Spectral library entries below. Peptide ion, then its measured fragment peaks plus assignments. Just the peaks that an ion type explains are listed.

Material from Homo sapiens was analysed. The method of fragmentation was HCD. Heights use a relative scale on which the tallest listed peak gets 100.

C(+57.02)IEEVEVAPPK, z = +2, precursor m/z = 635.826
peak 246.129 / 100.00 (a2)
peak 341.221 / 72.95 (y3)
peak 997.526 / 19.36 (y9)
peak 244.167 / 18.46 (y2)
peak 274.124 / 17.19 (b2)
peak 133.044 / 14.64 (a1)
peak 412.258 / 12.13 (y4)
peak 129.103 / 10.96 (y1-H2O)
peak 147.114 / 8.50 (y1)
peak 868.484 / 6.37 (y8)
peak 403.167 / 6.32 (b3)
peak 739.440 / 5.81 (y7)
peak 640.371 / 5.77 (y6)
peak 259.093 / 4.00 (internal EE)
peak 130.087 / 3.84 (y1-NH3)
peak 226.156 / 3.59 (y2-H2O)
peak 323.209 / 3.57 (y3-H2O)
peak 143.119 / 3.18 (internal VA-CO)
peak 169.098 / 3.07 (internal AP)
peak 102.056 / 3.01 (immonium E)
peak 340.152 / 2.97 (internal EEV-H2O)
peak 532.206 / 2.79 (b4)
peak 511.327 / 2.52 (y5)
peak 358.166 / 2.46 (internal EEV)
peak 171.114 / 2.37 (internal VA)
peak 487.206 / 2.22 (internal EEVE)
Est. probability: 99%

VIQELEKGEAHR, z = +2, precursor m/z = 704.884
peak 185.165 / 100.00 (a2)
peak 569.281 / 71.84 (y5)
peak 826.419 / 65.72 (y7)
peak 598.807 / 60.75 (y10++)
peak 590.300 / 52.82 (y10-NH3++)
peak 175.120 / 51.30 (y1)
peak 697.374 / 51.09 (y6)
peak 1196.611 / 50.88 (y10)
peak 213.160 / 49.97 (b2)
peak 1068.542 / 47.97 (y9)
peak 655.350 / 47.03 (y11++)
peak 939.509 / 46.64 (y8)
peak 696.374 / 42.16 (p-NH3++)
peak 470.261 / 32.22 (b4)
peak 589.798 / 31.31 (y10-H2O++)
peak 341.220 / 27.94 (b3)
peak 110.072 / 27.54 (immonium H)
peak 371.192 / 27.15 (internal IQE)
peak 258.109 / 24.76 (internal QE)
peak 383.218 / 14.13 (y3)
peak 1179.593 / 9.86 (y10-NH3)
peak 315.167 / 8.43 (internal EKG)
peak 312.179 / 7.20 (y2)
Est. probability: 99%

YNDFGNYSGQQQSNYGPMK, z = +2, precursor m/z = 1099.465
peak 1324.592 / 100.00 (y12)
peak 432.226 / 73.14 (y4)
peak 393.139 / 65.09 (b3)
peak 1237.557 / 59.77 (y11)
peak 796.365 / 51.46 (y7)
peak 375.203 / 34.91 (y3)
peak 1658.723 / 33.96 (y15)
peak 1052.492 / 30.44 (y9)
peak 1488.644 / 29.98 (y13 iso1)
peak 1487.650 / 28.05 (y13)
peak 278.113 / 27.05 (b2)
peak 595.287 / 25.22 (y5)
peak 709.334 / 23.34 (y6)
peak 694.246 / 23.19 (b6-NH3)
peak 924.421 / 21.74 (y8)
peak 1035.455 / 18.25 (y9-NH3)
peak 1307.569 / 15.94 (y12-NH3)
peak 907.399 / 15.43 (y8-NH3)
peak 857.311 / 12.47 (b7-NH3)
peak 1601.709 / 12.32 (y14)
peak 1220.523 / 11.82 (y11-NH3)
peak 1180.546 / 10.57 (y10)
peak 319.138 / 10.35 (internal FGN)
peak 261.087 / 10.20 (b2-NH3)
peak 711.272 / 9.74 (b6)
peak 376.114 / 8.91 (b3-NH3)
peak 1306.577 / 5.99 (y12-H2O)
peak 944.341 / 5.77 (b8-NH3)
peak 1163.502 / 5.61 (y10-NH3)
peak 597.227 / 5.56 (b5)
peak 434.167 / 5.32 (internal NDFG)
peak 874.337 / 4.95 (b7)
peak 1470.646 / 4.68 (y13-NH3)
peak 377.145 / 4.59 (internal NDF)
peak 569.232 / 4.30 (a5)
peak 1090.970 / 3.86 (p-NH3++)
peak 692.309 / 3.84 (y6-NH3)
peak 580.208 / 3.78 (b5-NH3)
Est. probability: 99%